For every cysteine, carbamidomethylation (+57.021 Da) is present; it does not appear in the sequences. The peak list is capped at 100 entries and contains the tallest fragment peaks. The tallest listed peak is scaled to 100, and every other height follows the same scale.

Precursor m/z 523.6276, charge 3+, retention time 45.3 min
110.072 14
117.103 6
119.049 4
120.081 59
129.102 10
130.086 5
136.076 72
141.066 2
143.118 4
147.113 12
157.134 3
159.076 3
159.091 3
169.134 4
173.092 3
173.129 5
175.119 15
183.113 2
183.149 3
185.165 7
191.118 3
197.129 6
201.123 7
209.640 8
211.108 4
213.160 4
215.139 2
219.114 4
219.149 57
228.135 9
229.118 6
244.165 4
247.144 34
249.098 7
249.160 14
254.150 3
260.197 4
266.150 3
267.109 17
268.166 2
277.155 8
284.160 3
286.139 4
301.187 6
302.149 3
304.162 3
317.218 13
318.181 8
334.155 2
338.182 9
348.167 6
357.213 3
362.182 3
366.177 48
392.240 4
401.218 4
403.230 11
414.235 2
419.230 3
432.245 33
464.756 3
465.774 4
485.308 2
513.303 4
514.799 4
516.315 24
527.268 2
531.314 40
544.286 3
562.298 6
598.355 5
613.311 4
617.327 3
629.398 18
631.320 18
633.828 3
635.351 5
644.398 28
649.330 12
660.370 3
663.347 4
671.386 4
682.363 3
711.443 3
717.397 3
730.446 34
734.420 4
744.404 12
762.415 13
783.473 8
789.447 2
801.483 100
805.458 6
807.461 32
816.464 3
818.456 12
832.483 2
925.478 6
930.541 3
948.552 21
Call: EHVPVSIYLVN(deam)GIK [firm]
PTMs: deamidation on N11
Elemental formula: C73H117N17O21
Explained intensity: 41%
Cleavages seen: 11 of 13
Organism: Cupriavidus necator
Neutral mass: 1567.861 Da
Residues the ladder does not order: E1-H2, P4-V5
Peak annotations: 110.072 imm(H); 129.102 y1-H2O; 130.086 y1-NH3; 136.076 imm(Y); 147.113 y1; 249.098 b2-H2O; 260.197 y2; 266.150 internal PVS-H2O; 267.109 b2; 284.160 internal PVS; 286.139 internal N(deam)GI; 317.218 y3; 338.182 a3; 348.167 b3-H2O; 366.177 b3; 414.235 y4-H2O; 432.245 y4; 531.314 y5; 544.286 b5-H2O; 562.298 b5; 631.320 b6-H2O; 644.398 y6; 649.330 b6; 734.420 a7; 744.404 b7-H2O; 762.415 b7; 807.461 y7; 925.478 b8

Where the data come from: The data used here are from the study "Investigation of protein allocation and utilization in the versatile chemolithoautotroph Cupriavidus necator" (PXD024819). The sample was taken from Cupriavidus necator H16. Protease: trypsin. Acquisition details: instrument Q Exactive HF, fragmentation HCD.